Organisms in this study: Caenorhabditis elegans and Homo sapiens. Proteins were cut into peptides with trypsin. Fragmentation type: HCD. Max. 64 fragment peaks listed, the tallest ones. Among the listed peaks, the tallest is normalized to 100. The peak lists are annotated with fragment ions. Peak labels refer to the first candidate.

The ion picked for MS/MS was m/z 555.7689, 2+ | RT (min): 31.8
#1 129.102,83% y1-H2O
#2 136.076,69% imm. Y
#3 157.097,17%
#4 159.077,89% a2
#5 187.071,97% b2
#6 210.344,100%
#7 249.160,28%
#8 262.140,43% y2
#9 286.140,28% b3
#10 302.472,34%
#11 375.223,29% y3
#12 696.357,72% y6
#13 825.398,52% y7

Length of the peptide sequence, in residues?
10 residues long.

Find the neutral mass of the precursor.
M = (m/z − 1.00728) × 2 = 1109.523 Da.

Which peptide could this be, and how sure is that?
DAVEGTYIDK, probability 99%

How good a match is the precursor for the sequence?
Error -0.7 ppm vs. calculated m/z 555.7693.

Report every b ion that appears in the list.
b2 and b3.

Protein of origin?
Small ribosomal subunit protein uS17 (rps-11, Q20206, Caenorhabditis elegans), residues 46 to 55.